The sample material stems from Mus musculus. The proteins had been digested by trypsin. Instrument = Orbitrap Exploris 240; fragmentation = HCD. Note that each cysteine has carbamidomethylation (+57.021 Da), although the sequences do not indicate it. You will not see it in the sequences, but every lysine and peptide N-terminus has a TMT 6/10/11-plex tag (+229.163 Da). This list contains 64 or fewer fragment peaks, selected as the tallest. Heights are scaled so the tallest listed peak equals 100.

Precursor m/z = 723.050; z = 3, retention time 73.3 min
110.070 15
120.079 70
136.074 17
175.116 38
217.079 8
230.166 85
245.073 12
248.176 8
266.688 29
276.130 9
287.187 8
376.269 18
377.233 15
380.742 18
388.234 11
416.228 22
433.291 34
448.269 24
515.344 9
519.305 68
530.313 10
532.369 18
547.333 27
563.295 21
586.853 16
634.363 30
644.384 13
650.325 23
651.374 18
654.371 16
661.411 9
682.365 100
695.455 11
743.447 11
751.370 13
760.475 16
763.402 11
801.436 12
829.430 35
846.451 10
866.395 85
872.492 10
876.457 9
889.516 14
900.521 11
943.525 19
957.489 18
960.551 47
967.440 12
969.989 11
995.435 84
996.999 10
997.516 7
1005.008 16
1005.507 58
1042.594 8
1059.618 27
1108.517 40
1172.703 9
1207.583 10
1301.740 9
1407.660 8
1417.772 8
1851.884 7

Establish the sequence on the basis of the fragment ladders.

Charge 3+ and m/z 723.050 put the neutral mass of the precursor at 2166.128 Da.

The y series is read from the C-terminus and starts from water plus a proton (19.018):
y1 175.116: +156.098 = R
y2 532.369: +357.253 = K(+229.16)
y3 661.411: +129.042 = E
y4 760.475: +99.064 = V
y5 889.516: +129.041 = E
y6 960.551: +71.035 = A
y7 1059.618: +99.067 = V
y8 1172.703: +113.085 = L/I
y9 1301.740: +129.037 = E
What is left from the last y ion to MH+: 865.40 = residues not identified by this step

b series, N-terminal residue first, counted from a proton (1.007):
b1 287.187: +286.180 = G with the terminal +229.16
b2 416.228: +129.041 = possibly E
b3 563.295: +147.067 = F
b4 650.325: +87.030 = S
b5 751.370: +101.045 = T
b6 866.395: +115.025 = D
b7 995.435: +129.040 = E
b8 1108.517: +113.082 = L/I
b9 1207.583: +99.066 = V
b11 1407.660: +200.077 = a mass that would fit A + E

The steps fix G(129.041 Da)FSTDELVAEVEKR, where a mass stands for residues that they leave open. I and L are not distinguished.

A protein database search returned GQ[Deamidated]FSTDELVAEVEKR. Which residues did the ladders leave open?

129.041 Da is Q[Deamidated], whose residues add up to 129.043.
The peptide's calculated mass is 2166.157 Da.

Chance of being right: 0.99
Marked peaks: {"120.079": "imm. F", "175.116": "y1", "217.079": "internal TD", "230.166": "intact tag", "245.073": "internal DE", "266.688": "y2 2+", "287.187": "b1", "380.742": "y4 2+", "388.234": "a2", "416.228": "b2", "515.344": "y2-NH3", "530.313": "y7 2+", "532.369": "y2", "563.295": "b3", "586.853": "y8 2+", "644.384": "y3-NH3", "650.325": "b4", "651.374": "y9 2+", "661.411": "y3", "743.447": "y4-NH3", "751.370": "b5", "760.475": "y4", "866.395": "b6", "872.492": "y5-NH3", "876.457": "y13 2+", "889.516": "y5", "943.525": "y6-NH3", "960.551": "y6", "967.440": "a7", "995.435": "b7", "1042.594": "y7-NH3", "1059.618": "y7", "1108.517": "b8", "1172.703": "y8", "1207.583": "b9", "1301.740": "y9", "1407.660": "b11"}